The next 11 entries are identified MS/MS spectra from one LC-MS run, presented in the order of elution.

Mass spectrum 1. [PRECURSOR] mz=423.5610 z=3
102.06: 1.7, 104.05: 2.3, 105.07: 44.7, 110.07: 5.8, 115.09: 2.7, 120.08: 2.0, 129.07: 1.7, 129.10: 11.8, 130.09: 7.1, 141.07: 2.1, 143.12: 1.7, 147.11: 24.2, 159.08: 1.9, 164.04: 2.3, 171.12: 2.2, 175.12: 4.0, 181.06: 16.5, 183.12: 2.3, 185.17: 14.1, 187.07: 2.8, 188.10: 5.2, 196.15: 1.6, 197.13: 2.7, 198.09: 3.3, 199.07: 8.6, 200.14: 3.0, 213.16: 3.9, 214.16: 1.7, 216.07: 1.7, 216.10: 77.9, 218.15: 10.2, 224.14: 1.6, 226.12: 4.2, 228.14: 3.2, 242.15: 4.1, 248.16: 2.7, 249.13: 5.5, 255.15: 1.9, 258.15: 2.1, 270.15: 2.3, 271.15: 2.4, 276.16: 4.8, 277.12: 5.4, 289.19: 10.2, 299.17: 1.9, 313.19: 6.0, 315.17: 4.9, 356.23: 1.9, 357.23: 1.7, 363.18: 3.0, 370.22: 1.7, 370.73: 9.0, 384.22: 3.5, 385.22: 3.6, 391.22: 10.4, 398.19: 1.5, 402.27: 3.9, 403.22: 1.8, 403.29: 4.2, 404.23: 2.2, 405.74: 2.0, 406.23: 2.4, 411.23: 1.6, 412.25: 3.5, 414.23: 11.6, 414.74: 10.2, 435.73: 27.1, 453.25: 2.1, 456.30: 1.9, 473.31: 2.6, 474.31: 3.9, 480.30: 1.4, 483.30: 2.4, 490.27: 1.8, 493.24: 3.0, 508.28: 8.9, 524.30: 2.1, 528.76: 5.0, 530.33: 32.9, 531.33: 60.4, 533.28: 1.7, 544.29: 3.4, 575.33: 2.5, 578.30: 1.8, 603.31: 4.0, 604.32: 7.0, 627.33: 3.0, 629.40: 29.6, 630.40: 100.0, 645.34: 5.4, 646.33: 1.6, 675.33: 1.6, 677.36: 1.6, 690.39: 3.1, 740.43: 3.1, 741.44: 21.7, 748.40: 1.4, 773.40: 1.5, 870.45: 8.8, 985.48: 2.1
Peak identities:
- 110.07: imm. H
- 129.10: y1-H2O+
- 130.09: y1-NH3+
- 147.11: y1+
- 185.17: a2+
- 213.16: b2+
- 248.16: y2+
- 411.23: y3+
- 435.73: y7++
- 490.27: y4-H2O+
- 493.24: y8++
- 508.28: y4+
- 528.76: y9++
- 578.30: y10++
- 627.33: y5-H2O+
- 645.34: y5+
- 773.40: y6+
- 870.45: y7+
- 985.48: y8+
Proposed sequence: IVADPQHPYTK
Certainty: 0.99
Chemical formula: C58H89N15O17 | Species: Nitratidesulfovibrio vulgaris
Probably co-isolated: SQVGALAAK [z=2] - b2+ 216.10, y2+ 218.15, y3+ 289.19, b3+ 315.17, y4+ 402.27, y5+ 473.31, y6+ 530.33, y7+ 629.40

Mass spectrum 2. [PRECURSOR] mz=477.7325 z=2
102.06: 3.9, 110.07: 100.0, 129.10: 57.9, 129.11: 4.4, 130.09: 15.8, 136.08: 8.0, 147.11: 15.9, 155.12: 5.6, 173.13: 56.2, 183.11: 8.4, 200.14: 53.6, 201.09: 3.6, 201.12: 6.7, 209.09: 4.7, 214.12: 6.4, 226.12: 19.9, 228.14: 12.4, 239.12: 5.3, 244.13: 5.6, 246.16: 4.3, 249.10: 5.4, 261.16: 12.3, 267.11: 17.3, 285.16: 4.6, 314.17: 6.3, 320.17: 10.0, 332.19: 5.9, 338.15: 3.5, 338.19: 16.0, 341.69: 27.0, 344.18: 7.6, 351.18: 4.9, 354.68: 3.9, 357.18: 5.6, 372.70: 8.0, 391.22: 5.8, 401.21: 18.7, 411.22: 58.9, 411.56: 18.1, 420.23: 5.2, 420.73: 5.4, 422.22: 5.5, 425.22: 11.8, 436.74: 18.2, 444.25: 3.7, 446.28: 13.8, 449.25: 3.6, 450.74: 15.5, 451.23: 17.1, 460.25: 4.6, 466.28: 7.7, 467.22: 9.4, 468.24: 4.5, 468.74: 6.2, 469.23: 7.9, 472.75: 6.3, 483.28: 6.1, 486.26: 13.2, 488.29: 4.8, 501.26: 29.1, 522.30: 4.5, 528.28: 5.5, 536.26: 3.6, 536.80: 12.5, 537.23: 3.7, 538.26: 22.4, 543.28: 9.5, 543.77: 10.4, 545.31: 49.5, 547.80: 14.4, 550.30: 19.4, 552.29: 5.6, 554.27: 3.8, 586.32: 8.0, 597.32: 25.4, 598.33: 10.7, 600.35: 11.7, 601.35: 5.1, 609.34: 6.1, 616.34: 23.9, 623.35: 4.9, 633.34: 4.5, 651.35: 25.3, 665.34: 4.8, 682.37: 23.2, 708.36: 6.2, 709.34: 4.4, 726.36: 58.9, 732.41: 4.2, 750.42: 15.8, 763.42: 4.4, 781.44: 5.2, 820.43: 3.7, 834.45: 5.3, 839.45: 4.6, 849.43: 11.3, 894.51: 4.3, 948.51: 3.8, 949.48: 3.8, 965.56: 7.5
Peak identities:
- 102.06: a1+
- 129.11: imm. R
- 136.08: imm. Y
- 246.16: y2+
- 446.28: y4+
- 609.34: y5+
Proposed sequence: EDTYTVAR
Certainty: 0.90
Chemical formula: C40H63N11O16 | Species: Nitratidesulfovibrio vulgaris
Probably co-isolated: SLHEALVHGGVANK [z=3] - y1+ 147.11, b2+ 201.12, y2+ 261.16, y3+ 332.19, b5+ 538.26, y6+ 545.31, b6+ 651.35, y7+ 682.37, b7+ 750.42, y8+ 781.44, y9+ 894.51

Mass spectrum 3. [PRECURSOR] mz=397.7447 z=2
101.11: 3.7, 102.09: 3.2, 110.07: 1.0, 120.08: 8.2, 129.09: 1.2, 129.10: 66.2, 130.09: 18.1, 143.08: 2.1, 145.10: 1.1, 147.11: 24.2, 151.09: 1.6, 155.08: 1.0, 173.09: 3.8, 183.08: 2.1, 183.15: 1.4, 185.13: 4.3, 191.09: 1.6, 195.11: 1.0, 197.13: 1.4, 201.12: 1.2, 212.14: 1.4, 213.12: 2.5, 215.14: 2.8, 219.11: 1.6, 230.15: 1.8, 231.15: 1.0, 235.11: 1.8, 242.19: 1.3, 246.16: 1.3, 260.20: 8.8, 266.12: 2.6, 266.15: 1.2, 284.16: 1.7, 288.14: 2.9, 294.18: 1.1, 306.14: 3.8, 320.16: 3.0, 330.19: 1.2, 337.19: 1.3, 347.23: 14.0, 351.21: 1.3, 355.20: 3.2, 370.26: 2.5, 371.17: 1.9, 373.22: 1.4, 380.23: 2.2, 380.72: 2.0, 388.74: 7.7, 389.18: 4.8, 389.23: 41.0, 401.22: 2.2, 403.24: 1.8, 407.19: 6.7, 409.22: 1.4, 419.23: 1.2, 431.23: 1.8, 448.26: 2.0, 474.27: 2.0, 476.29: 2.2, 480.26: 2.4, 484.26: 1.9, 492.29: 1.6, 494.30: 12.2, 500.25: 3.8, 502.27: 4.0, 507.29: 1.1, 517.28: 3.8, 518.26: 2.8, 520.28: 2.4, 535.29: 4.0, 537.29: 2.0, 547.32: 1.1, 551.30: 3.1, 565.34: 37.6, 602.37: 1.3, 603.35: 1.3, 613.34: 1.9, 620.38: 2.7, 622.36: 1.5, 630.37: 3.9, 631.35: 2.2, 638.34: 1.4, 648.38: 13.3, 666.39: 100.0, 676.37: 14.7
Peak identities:
- 101.11: a1+
- 120.08: imm. F
- 129.10: y1-H2O+
- 130.09: y1-NH3+
- 145.10: internal TA-CO
- 147.11: y1+
- 155.08: internal TA-H2O
- 173.09: internal TA
- 201.12: internal SL
- 212.14: b2-H2O+
- 213.12: b2-NH3+
- 219.11: internal AF
- 230.15: b2+
- 235.11: internal FS
- 242.19: y2-H2O+
- 260.20: y2+
- 284.16: b3-NH3+
- 288.14: internal AFS-H2O
- 306.14: internal AFS
- 320.16: internal TAF
- 347.23: y3+
- 388.74: precursor-H2O++
- 389.23: precursor-NH3++
- 407.19: internal TAFS
- 419.23: internal AFSL
- 431.23: b4-NH3+
- 448.26: b4+
- 476.29: y4-H2O+
- 494.30: y4+
- 507.29: a5+
- 517.28: b5-H2O+
- 518.26: b5-NH3+
- 535.29: b5+
- 565.34: y5+
- 620.38: a6+
- 630.37: b6-H2O+
- 631.35: b6-NH3+
- 648.38: b6+
- 666.39: y6+
Proposed sequence: KTAFSLK
Certainty: 0.99
Chemical formula: C37H63N9O10 | Species: Nitratidesulfovibrio vulgaris

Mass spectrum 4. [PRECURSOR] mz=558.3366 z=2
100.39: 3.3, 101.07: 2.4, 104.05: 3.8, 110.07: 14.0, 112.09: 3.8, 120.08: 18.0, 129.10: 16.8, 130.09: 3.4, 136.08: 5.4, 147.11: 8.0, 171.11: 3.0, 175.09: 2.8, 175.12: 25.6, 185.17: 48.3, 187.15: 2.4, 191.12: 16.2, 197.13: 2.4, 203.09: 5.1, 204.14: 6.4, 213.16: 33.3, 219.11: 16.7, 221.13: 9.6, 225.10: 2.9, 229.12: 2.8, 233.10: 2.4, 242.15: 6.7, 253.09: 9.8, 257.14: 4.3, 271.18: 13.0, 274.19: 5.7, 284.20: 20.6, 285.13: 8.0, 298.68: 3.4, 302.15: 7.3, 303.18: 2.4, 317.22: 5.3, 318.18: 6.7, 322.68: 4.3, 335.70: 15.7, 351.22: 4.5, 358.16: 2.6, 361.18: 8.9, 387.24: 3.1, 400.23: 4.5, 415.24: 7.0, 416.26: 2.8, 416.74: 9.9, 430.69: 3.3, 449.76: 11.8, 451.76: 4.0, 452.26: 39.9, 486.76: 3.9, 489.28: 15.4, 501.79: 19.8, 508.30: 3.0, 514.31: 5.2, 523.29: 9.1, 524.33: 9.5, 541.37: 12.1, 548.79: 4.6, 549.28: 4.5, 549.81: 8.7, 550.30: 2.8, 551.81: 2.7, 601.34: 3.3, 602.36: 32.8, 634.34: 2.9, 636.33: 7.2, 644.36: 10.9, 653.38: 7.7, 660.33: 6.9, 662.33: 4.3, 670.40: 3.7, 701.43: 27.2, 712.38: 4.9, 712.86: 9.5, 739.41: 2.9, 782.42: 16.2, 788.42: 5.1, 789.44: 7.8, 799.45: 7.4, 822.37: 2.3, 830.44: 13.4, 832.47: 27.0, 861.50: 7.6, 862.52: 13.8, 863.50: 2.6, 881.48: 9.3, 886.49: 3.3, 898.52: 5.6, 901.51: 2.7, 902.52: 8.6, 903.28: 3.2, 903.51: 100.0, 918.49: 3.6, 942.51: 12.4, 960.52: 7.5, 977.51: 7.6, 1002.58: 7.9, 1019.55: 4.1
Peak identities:
- 104.05: imm. M
- 112.09: imm. R-NH3
- 171.11: internal VA
- 175.09: internal AM-CO
- 175.12: y1+
- 185.17: a2+
- 203.09: internal AM
- 213.16: b2+
- 284.20: b3+
- 302.15: internal VAM
- 351.22: y6++
- 361.18: y3+
- 387.24: a4+
- 415.24: b4+
- 416.74: y7++
- 452.26: y8++
- 489.28: y4+
- 501.79: y9++
- 514.31: b5+
- 602.36: y5+
- 701.43: y6+
- 832.47: y7+
- 886.49: y8-NH3+
- 903.51: y8+
- 1002.58: y9+
Proposed sequence: IVAMVIKGER
Certainty: 0.99
Chemical formula: C49H90N14O13S | Species: Methanococcus maripaludis
Probably co-isolated: AFVEEPLRR [z=2] - b2+ 219.11, b3+ 318.18, y5+ 670.40, y7+ 898.52, b8+ 942.51

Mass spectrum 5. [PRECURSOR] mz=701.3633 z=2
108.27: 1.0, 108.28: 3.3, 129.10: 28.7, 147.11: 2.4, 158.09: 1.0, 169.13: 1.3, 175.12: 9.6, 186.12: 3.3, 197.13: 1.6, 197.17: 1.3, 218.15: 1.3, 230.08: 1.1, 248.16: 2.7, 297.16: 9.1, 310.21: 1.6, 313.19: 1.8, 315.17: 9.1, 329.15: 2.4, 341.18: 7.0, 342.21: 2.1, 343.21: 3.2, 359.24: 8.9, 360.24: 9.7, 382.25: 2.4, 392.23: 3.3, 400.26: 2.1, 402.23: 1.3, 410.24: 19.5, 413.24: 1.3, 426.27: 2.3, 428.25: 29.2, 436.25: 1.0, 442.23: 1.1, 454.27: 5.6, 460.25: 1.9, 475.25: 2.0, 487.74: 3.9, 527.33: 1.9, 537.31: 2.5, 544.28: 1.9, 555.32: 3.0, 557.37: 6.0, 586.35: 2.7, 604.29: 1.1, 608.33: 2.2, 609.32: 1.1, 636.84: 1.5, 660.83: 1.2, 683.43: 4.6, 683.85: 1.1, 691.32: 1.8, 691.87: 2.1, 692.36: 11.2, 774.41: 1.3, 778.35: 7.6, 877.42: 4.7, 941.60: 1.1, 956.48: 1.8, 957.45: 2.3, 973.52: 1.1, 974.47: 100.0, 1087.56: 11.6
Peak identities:
- 158.09: y1-NH3+
- 169.13: internal PV-CO
- 175.12: y1+
- 186.12: internal GK
- 197.13: internal PV
- 297.16: b3-H2O+
- 310.21: internal LPV
- 315.17: b3+
- 400.26: a4+
- 410.24: b4-H2O+
- 428.25: b4+
- 475.25: y3+
- 487.74: y8++
- 544.28: y9++
- 604.29: y4+
- 608.33: y10++
- 636.84: y11++
- 691.32: y5+
- 692.36: precursor-H2O++
- 778.35: y6+
- 877.42: y7+
- 957.45: y8-NH3+
- 974.47: y8+
- 1087.56: y9+
Proposed sequence: EGKLPVSSEWNR
Certainty: 0.99
Chemical formula: C61H96N18O20 | Species: Nitratidesulfovibrio vulgaris

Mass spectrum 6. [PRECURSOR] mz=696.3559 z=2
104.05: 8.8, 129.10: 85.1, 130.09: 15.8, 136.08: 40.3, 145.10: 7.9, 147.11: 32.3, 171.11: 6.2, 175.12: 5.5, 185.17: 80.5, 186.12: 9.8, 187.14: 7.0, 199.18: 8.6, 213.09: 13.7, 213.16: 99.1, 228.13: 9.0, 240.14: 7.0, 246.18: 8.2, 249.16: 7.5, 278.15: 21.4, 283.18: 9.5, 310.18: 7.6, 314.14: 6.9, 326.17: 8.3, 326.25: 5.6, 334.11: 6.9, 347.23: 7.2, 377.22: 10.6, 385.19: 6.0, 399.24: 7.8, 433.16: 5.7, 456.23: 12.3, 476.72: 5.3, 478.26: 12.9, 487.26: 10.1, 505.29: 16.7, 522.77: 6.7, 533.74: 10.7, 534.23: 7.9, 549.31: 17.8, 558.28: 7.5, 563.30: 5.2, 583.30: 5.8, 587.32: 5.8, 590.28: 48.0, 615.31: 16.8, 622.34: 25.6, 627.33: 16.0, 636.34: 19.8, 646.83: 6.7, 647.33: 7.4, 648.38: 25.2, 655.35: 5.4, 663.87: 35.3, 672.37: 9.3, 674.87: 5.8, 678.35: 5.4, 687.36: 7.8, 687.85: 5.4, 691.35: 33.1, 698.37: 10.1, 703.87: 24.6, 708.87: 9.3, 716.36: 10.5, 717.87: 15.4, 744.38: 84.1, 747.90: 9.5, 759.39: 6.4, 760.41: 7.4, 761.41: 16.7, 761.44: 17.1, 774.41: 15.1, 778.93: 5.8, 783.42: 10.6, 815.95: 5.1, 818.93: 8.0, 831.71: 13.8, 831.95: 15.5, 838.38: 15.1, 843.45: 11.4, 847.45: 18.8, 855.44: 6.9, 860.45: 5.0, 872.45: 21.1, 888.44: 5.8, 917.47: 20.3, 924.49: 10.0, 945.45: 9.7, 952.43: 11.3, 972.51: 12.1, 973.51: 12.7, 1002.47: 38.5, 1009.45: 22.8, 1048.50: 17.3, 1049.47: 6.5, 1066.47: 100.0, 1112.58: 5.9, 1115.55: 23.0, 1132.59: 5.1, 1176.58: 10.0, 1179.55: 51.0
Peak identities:
- 104.05: imm. M
- 129.10: y1-H2O+
- 130.09: y1-NH3+
- 147.11: y1+
- 185.17: a2+
- 213.16: b2+
- 228.13: internal LGG
- 278.15: y2+
- 326.25: b3+
- 334.11: internal M[Oxidation]GE
- 377.22: y3+
- 476.72: y9++
- 533.74: y11++
- 558.28: y12-CH4SO++
- 590.28: y12++
- 646.83: y13++
- 647.33: y13++ M+1
- 687.36: precursor-H2O++
- 687.85: precursor-NH3++
- 691.35: y7+
- 838.38: y8+
- 945.45: y10-CH4SO+
- 952.43: y9+
- 1002.47: y11-CH4SO+
- 1009.45: y10+
- 1066.47: y11+
- 1115.55: y12-CH4SO+
- 1179.55: y12+
Proposed sequence: VLLGGNM[Oxidation]GEGAVMK
Certainty: 0.99
Chemical formula: C58H102N16O19S2 | Species: Nitratidesulfovibrio vulgaris

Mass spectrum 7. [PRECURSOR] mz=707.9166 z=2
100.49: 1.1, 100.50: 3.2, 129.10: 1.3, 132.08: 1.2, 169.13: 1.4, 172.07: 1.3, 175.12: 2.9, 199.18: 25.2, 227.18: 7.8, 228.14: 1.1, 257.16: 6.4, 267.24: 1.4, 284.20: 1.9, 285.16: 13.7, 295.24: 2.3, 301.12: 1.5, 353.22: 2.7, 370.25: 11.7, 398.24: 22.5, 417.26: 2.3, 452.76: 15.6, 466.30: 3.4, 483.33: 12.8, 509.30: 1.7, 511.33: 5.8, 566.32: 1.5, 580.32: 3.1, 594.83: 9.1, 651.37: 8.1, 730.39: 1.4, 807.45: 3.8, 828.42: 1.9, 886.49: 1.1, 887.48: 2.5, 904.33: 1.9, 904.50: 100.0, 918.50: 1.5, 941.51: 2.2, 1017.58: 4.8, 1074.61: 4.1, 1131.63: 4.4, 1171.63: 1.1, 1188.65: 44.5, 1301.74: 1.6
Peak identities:
- 172.07: internal GGG
- 175.12: y1+
- 199.18: a2+
- 227.18: b2+
- 228.14: internal IGG
- 284.20: b3+
- 285.16: internal IGGG
- 370.25: a5+
- 398.24: b5+
- 417.26: y4+
- 452.76: y9++
- 483.33: a6+
- 509.30: y10++
- 511.33: b6+
- 566.32: y12++
- 580.32: y5+
- 594.83: y13++
- 651.37: y14++
- 807.45: y8+
- 887.48: y9-NH3+
- 904.50: y9+
- 1017.58: y10+
- 1074.61: y11+
- 1131.63: y12+
- 1171.63: y13-NH3+
- 1188.65: y13+
- 1301.74: y14+
Proposed sequence: IIGGGLPVGAYGGKR
Certainty: 0.99
Chemical formula: C64H107N19O17 | Species: Nitratidesulfovibrio vulgaris

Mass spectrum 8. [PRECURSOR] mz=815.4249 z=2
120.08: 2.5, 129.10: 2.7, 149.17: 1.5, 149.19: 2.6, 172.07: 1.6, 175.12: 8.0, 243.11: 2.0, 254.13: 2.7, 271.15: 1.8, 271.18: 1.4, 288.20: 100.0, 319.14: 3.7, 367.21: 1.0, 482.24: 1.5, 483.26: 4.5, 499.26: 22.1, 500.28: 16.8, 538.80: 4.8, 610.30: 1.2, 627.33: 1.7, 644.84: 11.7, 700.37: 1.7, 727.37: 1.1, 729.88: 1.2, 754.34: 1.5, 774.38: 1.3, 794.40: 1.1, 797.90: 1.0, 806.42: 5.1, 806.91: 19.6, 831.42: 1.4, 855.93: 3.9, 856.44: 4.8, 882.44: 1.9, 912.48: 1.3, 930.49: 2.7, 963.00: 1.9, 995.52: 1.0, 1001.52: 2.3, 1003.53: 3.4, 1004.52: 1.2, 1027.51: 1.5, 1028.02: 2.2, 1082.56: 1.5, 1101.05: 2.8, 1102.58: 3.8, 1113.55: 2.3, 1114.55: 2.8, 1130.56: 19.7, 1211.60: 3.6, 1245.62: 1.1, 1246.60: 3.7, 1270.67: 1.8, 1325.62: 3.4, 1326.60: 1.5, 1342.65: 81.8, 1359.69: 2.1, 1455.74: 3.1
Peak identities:
- 120.08: imm. F
- 175.12: y1+
- 254.13: b2-NH3+
- 271.15: b2+
- 271.18: y2-NH3+
- 288.20: y2+
- 367.21: b3-NH3+
- 482.24: b4-NH3+
- 483.26: y4-NH3+
- 499.26: b4+
- 500.28: y4+
- 610.30: b5-NH3+
- 627.33: b5+
- 700.37: y6+
- 774.38: b6+
- 806.42: precursor-H2O++
- 806.91: precursor-NH3++
- 831.42: b7+
- 856.44: y8+
- 912.48: b8-H2O+
- 930.49: b8+
- 1001.52: b9+
- 1003.53: y9+
- 1102.58: a10+
- 1113.55: b10-NH3+
- 1114.55: y10-NH3+
- 1130.56: b10+
- 1246.60: y11+
- 1325.62: b12-NH3+
- 1342.65: b12+
- 1359.69: y12+
- 1455.74: b13+
Proposed sequence: NRIDQFGVAEPDIR
Certainty: 0.99
Chemical formula: C70H112N22O23 | Species: Nitratidesulfovibrio vulgaris

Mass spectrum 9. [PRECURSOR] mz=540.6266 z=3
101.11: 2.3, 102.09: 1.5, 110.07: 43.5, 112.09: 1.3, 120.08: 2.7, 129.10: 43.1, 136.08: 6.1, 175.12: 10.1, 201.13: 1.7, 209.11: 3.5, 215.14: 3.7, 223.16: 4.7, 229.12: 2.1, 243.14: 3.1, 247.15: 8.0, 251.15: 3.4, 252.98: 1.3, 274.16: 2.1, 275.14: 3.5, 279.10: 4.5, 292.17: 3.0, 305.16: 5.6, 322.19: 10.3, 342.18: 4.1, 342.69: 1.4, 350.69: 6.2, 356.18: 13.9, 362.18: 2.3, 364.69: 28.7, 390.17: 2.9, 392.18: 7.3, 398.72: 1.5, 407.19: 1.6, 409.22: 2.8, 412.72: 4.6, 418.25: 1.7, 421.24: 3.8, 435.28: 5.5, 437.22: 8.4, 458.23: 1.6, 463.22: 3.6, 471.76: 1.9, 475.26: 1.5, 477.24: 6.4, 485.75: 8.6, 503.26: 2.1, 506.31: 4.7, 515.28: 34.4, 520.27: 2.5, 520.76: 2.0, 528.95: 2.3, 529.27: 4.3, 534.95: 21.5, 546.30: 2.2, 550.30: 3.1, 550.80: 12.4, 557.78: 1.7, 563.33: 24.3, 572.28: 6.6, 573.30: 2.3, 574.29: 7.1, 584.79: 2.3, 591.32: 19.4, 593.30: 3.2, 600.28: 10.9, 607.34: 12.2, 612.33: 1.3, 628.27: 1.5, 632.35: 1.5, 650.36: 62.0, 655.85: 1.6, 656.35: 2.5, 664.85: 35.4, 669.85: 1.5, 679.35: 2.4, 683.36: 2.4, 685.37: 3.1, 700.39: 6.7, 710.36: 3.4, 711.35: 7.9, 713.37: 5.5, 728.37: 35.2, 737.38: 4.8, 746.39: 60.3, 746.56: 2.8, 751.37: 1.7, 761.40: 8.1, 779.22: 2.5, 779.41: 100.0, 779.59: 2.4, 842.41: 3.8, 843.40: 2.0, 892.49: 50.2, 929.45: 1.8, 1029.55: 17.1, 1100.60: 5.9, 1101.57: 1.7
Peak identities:
- 101.11: a1+
- 110.07: imm. H
- 112.09: imm. R-NH3
- 120.08: imm. F
- 136.08: imm. Y
- 175.12: y1+
- 201.13: internal DL-CO
- 209.11: internal AH
- 215.14: internal IE-CO
- 223.16: internal HI-CO
- 229.12: internal DL
- 243.14: internal IE
- 251.15: internal HI
- 274.16: b2-H2O+
- 275.14: b2-NH3+
- 279.10: internal YD
- 292.17: b2+
- 305.16: y2-NH3+
- 322.19: y2+
- 356.18: b6-NH3++
- 364.69: b6++
- 390.17: b3-NH3+
- 392.18: internal YDL
- 412.72: b7-NH3++
- 421.24: b7++
- 435.28: y3+
- 437.22: internal DLAH
- 463.22: internal YDLA
- 477.24: b8-NH3++
- 485.75: b8++
- 503.26: b4-NH3+
- 506.31: y4+
- 515.28: y9++
- 520.27: b4+
- 520.76: b9-NH3++
- 529.27: b9++
- 534.95: precursor-NH3+++
- 550.80: y10++
- 557.78: b10++
- 563.33: y5+
- 574.29: b5-NH3+
- 584.79: b11-NH3++
- 591.32: b5+
- 593.30: b11++
- 607.34: y11++
- 632.35: y6-H2O+
- 650.36: y6+
- 655.85: y12-H2O++
- 656.35: y12-NH3++
- 664.85: y12++
- 700.39: a6+
- 710.36: b6-H2O+
- 711.35: b6-NH3+
- 728.37: b6+
- 737.38: y13-H2O++
- 746.39: y13++
- 761.40: y7-H2O+
- 779.41: y7+
- 892.49: y8+
- 1029.55: y9+
- 1100.60: y10+
Proposed sequence: KYDLAHIESGAIFR
Certainty: 0.99
Chemical formula: C74H114N20O21 | Species: Nitratidesulfovibrio vulgaris

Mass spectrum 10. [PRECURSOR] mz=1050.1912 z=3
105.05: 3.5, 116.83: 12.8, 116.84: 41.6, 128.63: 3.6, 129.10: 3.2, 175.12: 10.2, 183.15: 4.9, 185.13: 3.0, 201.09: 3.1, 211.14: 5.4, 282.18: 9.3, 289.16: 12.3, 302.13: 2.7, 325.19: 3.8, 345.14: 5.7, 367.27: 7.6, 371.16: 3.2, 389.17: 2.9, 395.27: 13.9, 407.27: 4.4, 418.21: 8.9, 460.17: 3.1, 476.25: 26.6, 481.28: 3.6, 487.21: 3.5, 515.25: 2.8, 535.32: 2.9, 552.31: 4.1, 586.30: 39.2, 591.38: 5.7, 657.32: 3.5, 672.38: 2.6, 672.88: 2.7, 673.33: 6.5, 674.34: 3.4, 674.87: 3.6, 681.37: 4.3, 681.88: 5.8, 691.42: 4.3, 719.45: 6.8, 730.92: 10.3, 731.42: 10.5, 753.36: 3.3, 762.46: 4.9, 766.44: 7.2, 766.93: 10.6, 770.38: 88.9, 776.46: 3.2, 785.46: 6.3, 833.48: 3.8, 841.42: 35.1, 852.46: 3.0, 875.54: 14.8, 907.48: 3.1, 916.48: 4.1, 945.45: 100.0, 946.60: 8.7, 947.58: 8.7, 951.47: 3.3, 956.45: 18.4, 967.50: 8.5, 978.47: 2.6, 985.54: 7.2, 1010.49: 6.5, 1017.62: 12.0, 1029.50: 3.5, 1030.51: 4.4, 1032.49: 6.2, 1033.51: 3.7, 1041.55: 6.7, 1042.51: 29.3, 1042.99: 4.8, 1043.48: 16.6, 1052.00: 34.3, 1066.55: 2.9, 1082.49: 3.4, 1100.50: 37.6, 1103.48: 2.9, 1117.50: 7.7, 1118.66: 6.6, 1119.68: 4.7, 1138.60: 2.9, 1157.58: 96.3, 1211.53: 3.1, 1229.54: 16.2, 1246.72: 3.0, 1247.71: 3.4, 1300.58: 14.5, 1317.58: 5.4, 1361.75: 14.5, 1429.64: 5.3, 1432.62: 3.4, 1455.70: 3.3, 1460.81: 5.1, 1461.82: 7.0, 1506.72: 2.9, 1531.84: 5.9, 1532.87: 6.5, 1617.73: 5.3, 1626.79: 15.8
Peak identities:
- 175.12: y1+
- 185.13: b2+
- 282.18: b3+
- 289.16: y2+
- 302.13: internal TEA
- 325.19: internal PVQ
- 345.14: internal TGAD
- 367.27: a4+
- 371.16: internal SDAP
- 389.17: internal ASTE
- 395.27: b4+
- 407.27: internal PLPV
- 418.21: y3+
- 481.28: internal PVQGV
- 552.31: internal PVQGVA
- 586.30: y5+
- 591.38: b6+
- 673.33: y6+
- 719.45: b7+
- 753.36: y7-NH3+
- 770.38: y7+
- 776.46: b8+
- 841.42: y8+
- 875.54: b9+
- 956.45: y9+
- 1017.62: b11+
- 1043.48: y10+
- 1082.49: y11-H2O+
- 1100.50: y11+
- 1118.66: b12+
- 1211.53: y12-H2O+
- 1229.54: y12+
- 1246.72: b14+
- 1300.58: y13+
- 1361.75: b15+
- 1429.64: y14+
- 1460.81: b16+
- 1461.82: b16+ M+1
- 1531.84: b17+
Proposed sequence: LAPLPVQGVAATGADVASTEAEGSDAPSPAENR
Certainty: 0.99
Chemical formula: C132H214N38O51 | Species: Nitratidesulfovibrio vulgaris

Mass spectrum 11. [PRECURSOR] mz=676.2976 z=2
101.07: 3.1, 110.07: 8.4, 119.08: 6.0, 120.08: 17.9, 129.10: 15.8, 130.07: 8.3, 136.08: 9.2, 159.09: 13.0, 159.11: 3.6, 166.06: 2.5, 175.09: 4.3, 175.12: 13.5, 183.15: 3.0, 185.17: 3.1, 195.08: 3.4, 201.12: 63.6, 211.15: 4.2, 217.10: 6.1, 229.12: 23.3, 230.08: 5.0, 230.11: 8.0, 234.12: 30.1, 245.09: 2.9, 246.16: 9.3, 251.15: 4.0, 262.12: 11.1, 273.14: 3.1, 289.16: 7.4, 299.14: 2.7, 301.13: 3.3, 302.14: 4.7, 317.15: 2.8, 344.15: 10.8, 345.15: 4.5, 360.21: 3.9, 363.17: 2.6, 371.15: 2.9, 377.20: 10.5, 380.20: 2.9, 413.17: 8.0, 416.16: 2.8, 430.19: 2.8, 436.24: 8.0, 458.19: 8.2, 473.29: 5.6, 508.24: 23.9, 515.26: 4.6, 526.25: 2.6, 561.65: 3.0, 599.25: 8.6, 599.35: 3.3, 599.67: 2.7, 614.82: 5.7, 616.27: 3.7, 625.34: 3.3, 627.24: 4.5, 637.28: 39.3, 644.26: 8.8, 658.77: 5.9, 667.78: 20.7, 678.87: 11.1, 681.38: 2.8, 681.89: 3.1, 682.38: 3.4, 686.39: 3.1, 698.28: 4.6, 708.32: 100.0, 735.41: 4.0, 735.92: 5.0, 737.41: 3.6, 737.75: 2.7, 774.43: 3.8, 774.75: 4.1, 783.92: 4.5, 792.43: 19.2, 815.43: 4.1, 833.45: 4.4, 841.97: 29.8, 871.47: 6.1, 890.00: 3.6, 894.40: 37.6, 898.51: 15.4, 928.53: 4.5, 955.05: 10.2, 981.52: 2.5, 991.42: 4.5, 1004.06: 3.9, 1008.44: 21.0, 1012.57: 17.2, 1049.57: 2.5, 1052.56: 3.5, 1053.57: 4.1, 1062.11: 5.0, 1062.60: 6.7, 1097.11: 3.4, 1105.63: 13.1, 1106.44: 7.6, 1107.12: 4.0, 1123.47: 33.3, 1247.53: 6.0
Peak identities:
- 159.09: imm. W
- 175.12: y1+
- 201.12: a2+
- 229.12: b2+
- 230.08: internal DN
- 246.16: y2+
- 273.14: internal NW-CO
- 301.13: internal NW
- 344.15: b3+
- 377.20: y3+
- 416.16: internal DNW
- 430.19: a4+
- 458.19: b4+
- 508.24: y4+
- 616.27: a5+
- 627.24: b5-NH3+
- 637.28: y5+
- 644.26: b5+
- 667.78: precursor-NH3++
- 698.28: b6-NH3+
- 708.32: y6+
- 894.40: y7+
- 991.42: y8-NH3+
- 1008.44: y8+
- 1106.44: b9+
- 1123.47: y9+
Proposed sequence: DLDNWAEMMAR
Certainty: 0.99
Chemical formula: C56H86N16O19S2 | Species: Nitratidesulfovibrio vulgaris

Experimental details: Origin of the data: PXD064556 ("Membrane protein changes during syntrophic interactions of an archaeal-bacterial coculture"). The study covers Nitratidesulfovibrio vulgaris str. Hildenborough and Methanococcus maripaludis S2. Sample details: material: whole cells; medium: CCMA medium, anaerobic, 37 °C; time: stationary phase. Proteins were digested with trypsin. Measured on Orbitrap Exploris 480 (HCD).